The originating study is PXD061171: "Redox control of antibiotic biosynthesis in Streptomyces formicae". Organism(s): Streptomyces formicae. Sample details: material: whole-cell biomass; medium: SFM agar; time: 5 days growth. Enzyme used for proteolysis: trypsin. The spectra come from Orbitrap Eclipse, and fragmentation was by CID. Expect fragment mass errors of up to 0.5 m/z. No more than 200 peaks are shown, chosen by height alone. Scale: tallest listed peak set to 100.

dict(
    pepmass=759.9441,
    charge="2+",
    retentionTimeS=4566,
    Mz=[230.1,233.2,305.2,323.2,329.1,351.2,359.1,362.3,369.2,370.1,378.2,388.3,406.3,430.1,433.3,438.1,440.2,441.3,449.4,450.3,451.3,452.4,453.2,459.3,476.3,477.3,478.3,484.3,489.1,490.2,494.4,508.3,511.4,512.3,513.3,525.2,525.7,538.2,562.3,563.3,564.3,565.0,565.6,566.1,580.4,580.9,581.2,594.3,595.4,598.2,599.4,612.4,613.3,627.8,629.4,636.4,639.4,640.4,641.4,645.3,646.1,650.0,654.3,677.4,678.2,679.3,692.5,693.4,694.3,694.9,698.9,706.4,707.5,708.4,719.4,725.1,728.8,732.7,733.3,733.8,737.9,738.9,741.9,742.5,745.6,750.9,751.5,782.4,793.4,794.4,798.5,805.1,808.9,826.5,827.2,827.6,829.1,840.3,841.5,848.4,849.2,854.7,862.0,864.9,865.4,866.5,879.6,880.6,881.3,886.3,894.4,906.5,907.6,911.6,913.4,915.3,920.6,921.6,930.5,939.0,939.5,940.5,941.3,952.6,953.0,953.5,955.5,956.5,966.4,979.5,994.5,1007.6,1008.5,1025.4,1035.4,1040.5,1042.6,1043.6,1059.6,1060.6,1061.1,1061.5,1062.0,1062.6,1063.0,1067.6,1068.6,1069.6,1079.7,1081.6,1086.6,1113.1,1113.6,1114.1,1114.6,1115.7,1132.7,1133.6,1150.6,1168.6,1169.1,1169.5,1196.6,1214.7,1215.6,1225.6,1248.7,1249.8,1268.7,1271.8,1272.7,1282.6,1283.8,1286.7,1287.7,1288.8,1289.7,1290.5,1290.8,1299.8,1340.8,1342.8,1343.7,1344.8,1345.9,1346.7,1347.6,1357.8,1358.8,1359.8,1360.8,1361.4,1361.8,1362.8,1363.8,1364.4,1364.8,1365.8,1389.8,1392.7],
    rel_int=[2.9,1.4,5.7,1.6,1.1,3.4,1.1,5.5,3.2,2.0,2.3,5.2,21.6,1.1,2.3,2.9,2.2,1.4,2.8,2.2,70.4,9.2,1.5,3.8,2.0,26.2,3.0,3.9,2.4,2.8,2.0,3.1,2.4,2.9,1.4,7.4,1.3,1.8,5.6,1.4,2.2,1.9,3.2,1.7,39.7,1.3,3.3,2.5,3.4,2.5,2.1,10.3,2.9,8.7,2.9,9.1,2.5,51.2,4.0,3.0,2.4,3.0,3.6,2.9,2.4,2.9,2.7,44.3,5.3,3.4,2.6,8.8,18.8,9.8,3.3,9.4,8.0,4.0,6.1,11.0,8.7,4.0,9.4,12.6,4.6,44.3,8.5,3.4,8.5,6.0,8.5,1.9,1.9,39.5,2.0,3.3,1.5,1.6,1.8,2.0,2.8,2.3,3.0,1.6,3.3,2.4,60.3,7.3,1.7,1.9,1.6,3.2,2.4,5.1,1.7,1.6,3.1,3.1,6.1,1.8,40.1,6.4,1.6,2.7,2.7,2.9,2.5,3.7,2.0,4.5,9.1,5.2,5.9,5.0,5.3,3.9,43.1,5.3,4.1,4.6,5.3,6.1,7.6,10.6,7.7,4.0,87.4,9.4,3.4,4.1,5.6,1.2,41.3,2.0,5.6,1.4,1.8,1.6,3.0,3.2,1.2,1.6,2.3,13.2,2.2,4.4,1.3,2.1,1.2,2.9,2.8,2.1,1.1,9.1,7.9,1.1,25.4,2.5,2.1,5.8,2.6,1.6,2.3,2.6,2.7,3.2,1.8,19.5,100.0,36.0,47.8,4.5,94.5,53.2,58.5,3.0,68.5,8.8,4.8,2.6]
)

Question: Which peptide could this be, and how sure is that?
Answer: [TMTpro]-TAYWLEK[TMTpro] (almost certain)

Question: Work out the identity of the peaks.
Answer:
451.3  y1
580.4  y2
693.4  y3
879.6  y4
1042.6  y5
1113.6  y6
406.3  b1
477.3  b2
640.4  b3
826.5  b4
939.5  b5
1068.6  b6
433.3  y1-H2O
459.3  b2-H2O
449.4  a2
612.4  a3
798.5  a4
750.9  prec-H2O^2
452.4  y1 iso1
478.3  b2 iso1
641.4  b3 iso1
694.3  y3 iso1
880.6  y4 iso1
940.5  b5 iso1
1043.6  y5 iso1
1069.6  b6 iso1

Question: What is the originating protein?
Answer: Secreted protein (KY5_0992, A0A291Q2L7), residues 267 to 273.

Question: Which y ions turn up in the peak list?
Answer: y1, y2, y3, y4, y5 and y6.